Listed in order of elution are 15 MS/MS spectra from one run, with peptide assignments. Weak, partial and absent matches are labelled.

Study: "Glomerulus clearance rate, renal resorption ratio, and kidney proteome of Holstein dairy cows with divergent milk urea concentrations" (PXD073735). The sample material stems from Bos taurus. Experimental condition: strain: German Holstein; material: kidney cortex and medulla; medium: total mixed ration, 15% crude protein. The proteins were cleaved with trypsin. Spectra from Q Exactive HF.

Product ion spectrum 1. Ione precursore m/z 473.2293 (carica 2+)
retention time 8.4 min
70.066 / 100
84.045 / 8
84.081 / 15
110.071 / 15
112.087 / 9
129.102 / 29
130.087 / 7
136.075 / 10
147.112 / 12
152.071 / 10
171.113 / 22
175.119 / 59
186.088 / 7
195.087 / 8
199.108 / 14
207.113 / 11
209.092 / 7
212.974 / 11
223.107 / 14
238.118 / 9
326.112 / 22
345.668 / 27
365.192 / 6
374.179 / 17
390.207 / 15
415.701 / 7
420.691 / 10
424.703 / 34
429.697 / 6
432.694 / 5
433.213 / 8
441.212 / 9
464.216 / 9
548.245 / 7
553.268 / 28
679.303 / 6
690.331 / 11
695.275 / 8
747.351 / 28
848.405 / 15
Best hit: PTGHYSQR
Certainty: 0.99
Chemical formula: C40H60N14O13 | Calculated mass: 944.4464 Da | Protein: OCIA domain-containing protein 1 (Ociad1, Q5E948) | Peptide ends: one end was not made by the enzyme
Peaks accounted for:
- P immonium, 70.07
- Q-NH3 immonium, 84.05
- H immonium, 110.07
- R-NH3 immonium, 112.09
- Y immonium, 136.08
- a2, 171.11
- y1, 175.12
- int. GH, 195.09
- b2, 199.11
- b3-H2O, 238.12
- y5++, 345.67
- y6++, 374.18
- y3, 390.21
- y7-H2O++, 415.70
- y7++, 424.70
- y4, 553.27
- y5, 690.33
- y6, 747.35
- y7, 848.41

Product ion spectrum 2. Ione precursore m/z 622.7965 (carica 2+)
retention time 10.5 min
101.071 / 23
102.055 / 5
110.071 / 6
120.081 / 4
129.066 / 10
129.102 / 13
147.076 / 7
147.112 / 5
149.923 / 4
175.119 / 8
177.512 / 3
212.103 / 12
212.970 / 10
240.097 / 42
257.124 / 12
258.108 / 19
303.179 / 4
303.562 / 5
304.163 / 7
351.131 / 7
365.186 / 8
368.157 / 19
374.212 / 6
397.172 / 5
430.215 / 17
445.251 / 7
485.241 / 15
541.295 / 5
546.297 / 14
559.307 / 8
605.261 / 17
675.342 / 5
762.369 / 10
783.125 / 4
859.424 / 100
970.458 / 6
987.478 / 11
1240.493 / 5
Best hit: EQQPSETAAQR
Certainty: 0.99
Chemical formula: C49H81N17O21 | Calculated mass: 1243.5793 Da | Protein: ERO1-like protein alpha (ERO1A, A5PJN2) | Peptide ends: one end was not made by the enzyme
Peaks accounted for:
- Q immonium, 101.07
- a1, 102.06
- y1, 175.12
- b2-H2O, 240.10
- int. QQ, 257.12
- b2, 258.11
- y2, 303.18
- b3-H2O, 368.16
- y3, 374.21
- y8++, 430.22
- y4, 445.25
- y9-H2O++, 485.24
- y5, 546.30
- y6, 675.34
- y7, 762.37
- y8, 859.42
- y9-NH3, 970.46
- y9, 987.48

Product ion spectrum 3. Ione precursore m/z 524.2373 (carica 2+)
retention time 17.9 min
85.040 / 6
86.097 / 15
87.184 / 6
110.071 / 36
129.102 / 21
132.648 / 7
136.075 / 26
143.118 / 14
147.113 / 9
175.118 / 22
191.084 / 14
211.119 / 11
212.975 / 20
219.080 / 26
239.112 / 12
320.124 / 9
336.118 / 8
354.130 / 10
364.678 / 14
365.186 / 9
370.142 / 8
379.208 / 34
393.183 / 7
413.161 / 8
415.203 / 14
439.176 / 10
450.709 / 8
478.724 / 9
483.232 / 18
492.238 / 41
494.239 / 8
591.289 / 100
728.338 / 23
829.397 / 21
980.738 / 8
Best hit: M(+15.99)ATHPDGFR
Certainty: 0.99
Chemical formula: C44H66N14O14S | Calculated mass: 1046.4604 Da | Protein: Aspartate dehydrogenase domain-containing protein (ASPDH, A0AAA9RUK0) | Peptide ends: one end was not made by the enzyme
Peaks accounted for:
- H immonium, 110.07
- y1, 175.12
- a2, 191.08
- b2, 219.08
- y4-NH3++, 239.11
- b3, 320.12
- y6++, 364.68
- y3, 379.21
- y7++, 415.20
- b4-H2O, 439.18
- p-CH4SO++, 492.24
- y4, 494.24
- y5, 591.29
- y6, 728.34
- y7, 829.40

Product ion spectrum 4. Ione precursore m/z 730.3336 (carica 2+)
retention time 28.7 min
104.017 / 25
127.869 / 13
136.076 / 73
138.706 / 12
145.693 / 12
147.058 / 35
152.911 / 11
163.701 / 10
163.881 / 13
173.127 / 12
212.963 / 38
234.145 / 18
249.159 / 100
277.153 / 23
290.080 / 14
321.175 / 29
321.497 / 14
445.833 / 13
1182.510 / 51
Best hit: LYAGAILEVC(+71.04)GUK at M+1
Certainty: 0.40
Lower-ranked matches: something else (confidence 0.60)
Peaks accounted for:
- Y immonium, 136.08
- a2, 249.16
- b2, 277.15
- y11, 1182.51

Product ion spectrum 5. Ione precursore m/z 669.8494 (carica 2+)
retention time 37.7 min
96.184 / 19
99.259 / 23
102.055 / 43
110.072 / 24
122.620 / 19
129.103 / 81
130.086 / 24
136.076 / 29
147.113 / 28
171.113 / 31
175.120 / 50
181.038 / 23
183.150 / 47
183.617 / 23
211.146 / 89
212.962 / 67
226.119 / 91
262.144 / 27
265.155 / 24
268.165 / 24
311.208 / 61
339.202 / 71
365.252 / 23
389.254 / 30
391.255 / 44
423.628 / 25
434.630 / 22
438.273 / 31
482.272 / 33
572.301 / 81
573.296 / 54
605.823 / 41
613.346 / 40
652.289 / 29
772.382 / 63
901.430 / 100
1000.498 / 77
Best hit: AGPLVEAQ(+0.98)PNVDK
Certainty: 0.50
Lower-ranked matches: AGPLVEAQPN(+0.98)VDK (confidence 0.45)
The site of the modification is ambiguous.
Peaks accounted for, taking the likeliest candidate:
- E immonium, 102.06
- y1-H2O, 129.10
- y1-NH3, 130.09
- y1, 147.11
- b3, 226.12
- y2, 262.14
- int. GPL, 268.17
- a4, 311.21
- b4, 339.20
- b5, 438.27
- y5, 572.30
- y11++, 605.82
- y7, 772.38
- y8, 901.43
- y9, 1000.50

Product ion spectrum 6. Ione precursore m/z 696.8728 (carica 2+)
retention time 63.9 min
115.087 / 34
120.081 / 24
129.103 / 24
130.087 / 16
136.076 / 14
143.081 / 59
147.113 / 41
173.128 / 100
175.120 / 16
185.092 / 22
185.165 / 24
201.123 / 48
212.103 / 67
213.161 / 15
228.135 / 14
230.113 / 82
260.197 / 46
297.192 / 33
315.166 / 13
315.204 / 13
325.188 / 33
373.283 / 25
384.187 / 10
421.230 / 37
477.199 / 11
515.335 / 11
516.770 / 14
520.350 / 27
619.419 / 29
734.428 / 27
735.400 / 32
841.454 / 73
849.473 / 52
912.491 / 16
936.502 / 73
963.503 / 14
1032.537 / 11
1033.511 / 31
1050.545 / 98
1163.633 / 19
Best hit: AASLNSN(+0.98)DVFILK
Certainty: 0.95
Chemical formula: C62H101N15O21 | Calculated mass: 1391.7296 Da | Protein: Villin-1 (VIL1, Q3SZP7)
Peaks accounted for:
- a2, 115.09
- F immonium, 120.08
- y1-H2O, 129.10
- y1-NH3, 130.09
- b2, 143.08
- y1, 147.11
- int. SL-CO, 173.13
- int. SL, 201.12
- b3-H2O, 212.10
- int. LN, 228.14
- b3, 230.11
- y2, 260.20
- int. SLN, 315.17
- b4-H2O, 325.19
- y3, 373.28
- int. N(+0.98)DVF, 477.20
- y9-H2O++, 516.77
- y4, 520.35
- y5, 619.42
- y7, 849.47
- y8, 936.50
- y9-H2O, 1032.54
- y9-NH3, 1033.51
- y9, 1050.55
- y10, 1163.63

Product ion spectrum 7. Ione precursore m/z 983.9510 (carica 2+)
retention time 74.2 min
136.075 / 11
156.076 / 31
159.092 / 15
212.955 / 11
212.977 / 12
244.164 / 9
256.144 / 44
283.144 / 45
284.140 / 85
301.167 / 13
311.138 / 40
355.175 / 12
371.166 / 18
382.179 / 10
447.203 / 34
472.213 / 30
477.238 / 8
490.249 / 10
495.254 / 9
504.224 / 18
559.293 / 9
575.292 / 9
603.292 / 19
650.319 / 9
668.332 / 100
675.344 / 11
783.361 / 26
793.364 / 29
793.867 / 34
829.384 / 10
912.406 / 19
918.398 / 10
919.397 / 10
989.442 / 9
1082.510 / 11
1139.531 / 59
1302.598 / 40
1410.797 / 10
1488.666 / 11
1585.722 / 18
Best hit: YFAPWYGVAEDPVTGSAH
Certainty: 0.99
Chemical formula: C93H123N21O27 | Calculated mass: 1965.8897 Da | Protein: Phenazine biosynthesis-like domain-containing protein (PBLD, Q2HJF4) | Peptide ends: one end was not made by the enzyme
Peaks accounted for:
- Y immonium, 136.08
- y1, 156.08
- W immonium, 159.09
- int. PW-CO, 256.14
- a2, 283.14
- int. PW, 284.14
- b2, 311.14
- int. APW, 355.18
- y4, 371.17
- b3, 382.18
- int. PWY, 447.20
- y5, 472.21
- int. PWYG, 504.22
- int. PWYGV, 603.29
- y7-H2O, 650.32
- y7, 668.33
- y8, 783.36
- y15++, 793.36
- y15++ 13C, 793.87
- y9, 912.41
- y11, 1082.51
- y12, 1139.53
- y13, 1302.60
- y14, 1488.67
- y15, 1585.72

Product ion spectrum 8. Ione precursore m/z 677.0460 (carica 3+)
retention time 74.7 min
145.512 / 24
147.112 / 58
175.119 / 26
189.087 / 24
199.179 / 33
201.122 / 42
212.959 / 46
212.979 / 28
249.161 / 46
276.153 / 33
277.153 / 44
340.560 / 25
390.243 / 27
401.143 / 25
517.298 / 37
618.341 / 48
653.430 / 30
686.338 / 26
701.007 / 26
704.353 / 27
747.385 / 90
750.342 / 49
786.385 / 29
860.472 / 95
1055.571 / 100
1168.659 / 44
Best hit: KAQLVLSGEELLETLQEK at M+1
Certainty: 0.90
Chemical formula: C89H154N22O31 | Calculated mass: 2027.1150 Da | Protein: Glutamate--cysteine ligase (GCLC, A0A3Q1MN33)
Peaks accounted for:
- y1, 147.11
- int. LS, 201.12
- y2, 276.15
- b8-H2O++, 390.24
- y4, 517.30
- y5, 618.34
- b6, 653.43
- y6, 747.39
- y7, 860.47
- b10, 1055.57
- b11, 1168.66

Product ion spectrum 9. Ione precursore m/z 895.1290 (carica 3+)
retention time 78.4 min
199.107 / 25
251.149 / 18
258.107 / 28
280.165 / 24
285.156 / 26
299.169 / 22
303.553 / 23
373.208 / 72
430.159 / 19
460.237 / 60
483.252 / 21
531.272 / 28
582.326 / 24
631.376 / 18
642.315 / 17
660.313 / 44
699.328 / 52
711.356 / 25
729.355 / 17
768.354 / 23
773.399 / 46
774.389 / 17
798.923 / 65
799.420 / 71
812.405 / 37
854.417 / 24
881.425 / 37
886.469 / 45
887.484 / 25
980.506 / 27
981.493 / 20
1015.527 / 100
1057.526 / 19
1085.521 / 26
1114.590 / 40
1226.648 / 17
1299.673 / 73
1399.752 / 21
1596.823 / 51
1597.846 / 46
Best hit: AVQEGDVLC(+71.04)VPTVGQVEILEASPEK at M+2
Certainty: 0.99
Chemical formula: C116H193N29O41S | Calculated mass: 2680.3629 Da | Protein: Peroxisomal ATPase PEX6 (PEX6, A0AAA9S9G0)
Peaks accounted for:
- int. PT, 199.11
- int. QE, 258.11
- int. VGQ, 285.16
- b3, 299.17
- y3, 373.21
- y4, 460.24
- int. PTVGQ, 483.25
- y5, 531.27
- y6-H2O, 642.32
- y6, 660.31
- b7, 699.33
- y7, 773.40
- y15++, 798.92
- y15++ 13C, 799.42
- b8, 812.41
- y8, 886.47
- y9, 1015.53
- a10, 1057.53
- b10, 1085.52
- y10, 1114.59
- y12, 1299.67
- y15, 1596.82

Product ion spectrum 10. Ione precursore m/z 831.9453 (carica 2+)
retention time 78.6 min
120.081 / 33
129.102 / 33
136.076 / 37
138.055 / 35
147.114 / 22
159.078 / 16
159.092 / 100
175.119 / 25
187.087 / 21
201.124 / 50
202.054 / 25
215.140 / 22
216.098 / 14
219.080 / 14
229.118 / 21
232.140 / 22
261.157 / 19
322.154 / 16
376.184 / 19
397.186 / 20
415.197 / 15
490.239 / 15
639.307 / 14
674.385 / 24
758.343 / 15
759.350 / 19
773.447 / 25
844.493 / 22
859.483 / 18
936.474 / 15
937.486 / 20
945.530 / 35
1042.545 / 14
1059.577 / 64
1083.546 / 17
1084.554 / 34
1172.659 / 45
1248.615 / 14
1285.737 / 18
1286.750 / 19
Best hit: AM(+15.99)GTLLNTAVSEIIGR at M+1
Certainty: 0.99
Chemical formula: C70H124N20O24S | Calculated mass: 1660.8818 Da | Protein: Centromere/kinetochore protein zw10 homolog (ZW10, A0AAF6DLP6)
Peaks accounted for:
- y1, 175.12
- b2, 219.08
- y2, 232.14
- b5, 490.24
- y6, 674.39
- y7, 773.45
- y8, 844.49
- y9, 945.53
- y10-NH3, 1042.55
- y10, 1059.58
- y11, 1172.66
- y12, 1285.74
- y12 13C, 1286.75

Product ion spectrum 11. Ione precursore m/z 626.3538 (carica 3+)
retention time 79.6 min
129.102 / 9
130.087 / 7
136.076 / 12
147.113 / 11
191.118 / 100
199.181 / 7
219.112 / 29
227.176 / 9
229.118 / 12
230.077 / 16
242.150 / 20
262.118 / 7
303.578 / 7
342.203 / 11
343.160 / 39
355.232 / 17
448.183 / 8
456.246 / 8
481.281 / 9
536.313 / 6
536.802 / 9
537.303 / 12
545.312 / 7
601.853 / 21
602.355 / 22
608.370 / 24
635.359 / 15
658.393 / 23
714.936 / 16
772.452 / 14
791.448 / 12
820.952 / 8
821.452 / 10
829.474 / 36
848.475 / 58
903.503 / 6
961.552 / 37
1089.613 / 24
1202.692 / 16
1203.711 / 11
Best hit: AFNDLLLQLGGVGRFQK at M+1
Certainty: 0.85
Lower-ranked matches: AFNDILLQLGGVGRFQK at M+1 (confidence 0.15)
These differ only by I and L, which have the same mass.
Chemical formula: C86H138N24O23 | Calculated mass: 1875.0367 Da
Peaks accounted for, taking the likeliest candidate:
- y1-H2O, 129.10
- y1-NH3, 130.09
- y1, 147.11
- a2, 191.12
- int. LL-CO, 199.18
- b2, 219.11
- int. LL, 227.18
- int. DL, 229.12
- int. ND, 230.08
- int. LQ, 242.15
- int. FN, 262.12
- int. DLL, 342.20
- int. NDL, 343.16
- int. LLQ, 355.23
- b4, 448.18
- int. NDLL, 456.25
- y9++, 481.28
- y10-NH3++, 536.80
- y10-NH3++ 13C, 537.30
- y10++, 545.31
- y11++, 601.85
- y11++ 13C, 602.36
- y5, 635.36
- y12++, 658.39
- y13++, 714.94
- y14++, 772.45
- y7, 791.45
- y15-NH3++, 820.95
- y15-NH3++ 13C, 821.45
- y15++, 829.47
- y8, 848.48
- y9, 961.55
- y10, 1089.61
- y11, 1202.69

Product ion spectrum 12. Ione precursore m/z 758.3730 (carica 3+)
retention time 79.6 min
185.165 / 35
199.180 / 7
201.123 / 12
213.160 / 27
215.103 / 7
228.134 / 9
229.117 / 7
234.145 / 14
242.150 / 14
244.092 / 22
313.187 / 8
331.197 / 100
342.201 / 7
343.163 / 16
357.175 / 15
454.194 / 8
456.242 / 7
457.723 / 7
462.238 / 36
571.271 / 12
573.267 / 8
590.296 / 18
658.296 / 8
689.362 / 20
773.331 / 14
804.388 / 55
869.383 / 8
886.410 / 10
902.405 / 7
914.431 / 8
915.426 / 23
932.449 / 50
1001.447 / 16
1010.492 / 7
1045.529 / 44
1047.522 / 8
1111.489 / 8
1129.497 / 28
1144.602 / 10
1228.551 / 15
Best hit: VLENN(+0.98)SDLDQVLQDVQMPSK
Certainty: 0.80
Lower-ranked matches: VLEN(+0.98)NSDLDQVLQDVQMPSK (confidence 0.15)
The site of the modification is ambiguous.
Protein: Dipeptidyl peptidase 4 (DPP4, P81425)
Peaks accounted for, taking the likeliest candidate:
- a2, 185.17
- int. DL-CO, 201.12
- b2, 213.16
- int. DV, 215.10
- int. QV, 228.13
- int. DL, 229.12
- y2, 234.15
- int. LQ, 242.15
- int. EN, 244.09
- y3-H2O, 313.19
- y3, 331.20
- b3, 342.20
- int. DQV, 343.16
- int. LEN, 357.18
- b4, 456.24
- y8-H2O++, 457.72
- y4, 462.24
- b5, 571.27
- y5-NH3, 573.27
- y5, 590.30
- b6, 658.30
- y6, 689.36
- b7, 773.33
- y7, 804.39
- b8-NH3, 869.38
- b8, 886.41
- y8-H2O, 914.43
- y8-NH3, 915.43
- y8, 932.45
- b9, 1001.45
- y9, 1045.53
- b10-H2O, 1111.49
- b10, 1129.50
- y10, 1144.60
- b11, 1228.55

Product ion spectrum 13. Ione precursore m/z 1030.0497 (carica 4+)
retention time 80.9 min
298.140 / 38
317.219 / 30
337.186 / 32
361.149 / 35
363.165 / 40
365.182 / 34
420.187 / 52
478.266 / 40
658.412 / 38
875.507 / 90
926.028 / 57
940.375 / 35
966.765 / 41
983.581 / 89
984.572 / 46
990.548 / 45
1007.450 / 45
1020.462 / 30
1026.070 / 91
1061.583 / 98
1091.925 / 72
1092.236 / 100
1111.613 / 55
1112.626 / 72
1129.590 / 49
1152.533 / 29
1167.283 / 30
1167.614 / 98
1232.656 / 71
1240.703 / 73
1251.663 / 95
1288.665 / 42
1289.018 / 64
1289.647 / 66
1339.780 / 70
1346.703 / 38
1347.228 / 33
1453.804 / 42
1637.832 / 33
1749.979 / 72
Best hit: SFQGPVLIGSSHGGVNIEDVAAETPEAIVKEPIDIVEGIK at M+2
Certainty: 0.60
Lower-ranked matches: SFQGPVLIGSSHGGVN(+0.98)IEDVAAETPEAIVKEPIDIVEGIK at M+1 (confidence 0.25)
Either deamidation, or the instrument picked a heavier isotope.
Protein: Succinate--CoA ligase [ADP-forming] subunit beta, mitochondrial (SUCLA2, Q148D5)
Peaks accounted for, taking the likeliest candidate:
- int. PEA, 298.14
- y3, 317.22
- b3, 363.17
- b4, 420.19
- y6, 658.41
- y16++, 875.51
- y17++, 926.03
- y9, 983.58
- y18++, 990.55
- y19++, 1026.07
- y20++, 1061.58
- y10, 1112.63
- y33+++, 1129.59
- y34+++, 1167.28
- y34+++ 13C, 1167.61
- y36+++, 1232.66
- y11, 1240.70
- y37+++, 1251.66
- y12, 1339.78
- y25++, 1346.70
- y16, 1749.98

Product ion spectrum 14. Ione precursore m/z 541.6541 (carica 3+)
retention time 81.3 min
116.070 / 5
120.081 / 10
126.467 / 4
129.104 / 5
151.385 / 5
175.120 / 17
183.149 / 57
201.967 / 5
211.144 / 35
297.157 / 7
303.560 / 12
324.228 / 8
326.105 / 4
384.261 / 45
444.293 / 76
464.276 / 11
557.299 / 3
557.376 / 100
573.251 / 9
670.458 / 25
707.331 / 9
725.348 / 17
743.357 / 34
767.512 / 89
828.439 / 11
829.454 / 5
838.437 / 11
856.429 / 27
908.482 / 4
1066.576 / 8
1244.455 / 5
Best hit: (+27.99)-SKAEELGLPILGVLR
Certainty: 0.75
Lower-ranked matches: S(+27.99)KAEELGLPILGVLR (confidence 0.05); something else (confidence 0.20)
The site of the modification is ambiguous.
Peaks accounted for, taking the likeliest candidate:
- y1, 175.12
- int. LP-CO, 183.15
- int. LP, 211.14
- b3-H2O, 297.16
- int. LPI, 324.23
- y7++, 384.26
- y4, 444.29
- y5, 557.38
- b5, 573.25
- y6, 670.46
- b7-H2O, 725.35
- b7, 743.36
- y7, 767.51
- b8-H2O, 838.44
- b10, 1066.58

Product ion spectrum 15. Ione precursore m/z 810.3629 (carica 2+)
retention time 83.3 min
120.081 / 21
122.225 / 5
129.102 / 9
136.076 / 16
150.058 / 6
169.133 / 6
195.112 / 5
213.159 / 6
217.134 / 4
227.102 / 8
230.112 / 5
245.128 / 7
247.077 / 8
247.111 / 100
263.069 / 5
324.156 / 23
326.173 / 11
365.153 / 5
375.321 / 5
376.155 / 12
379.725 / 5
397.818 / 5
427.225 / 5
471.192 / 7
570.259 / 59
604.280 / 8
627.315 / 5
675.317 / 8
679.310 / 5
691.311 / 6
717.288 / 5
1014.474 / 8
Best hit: MDIPFLGEM(+15.99)PPEPM
Certainty: 0.98
Chemical formula: C72H110N14O22S3 | Calculated mass: 1618.7081 Da | Peptide ends: one end was not made by the enzyme
Peaks accounted for:
- F immonium, 120.08
- y1, 150.06
- int. PP, 195.11
- int. PF-CO, 217.13
- int. PE, 227.10
- int. PF, 245.13
- b2, 247.08
- y2, 247.11
- int. PPE, 324.16
- int. DIP, 326.17
- y3, 376.16
- int. EM(+15.99)PP, 471.19
- y5, 570.26
- b5, 604.28
- int. PFLGEM(+15.99), 691.31
- y6, 717.29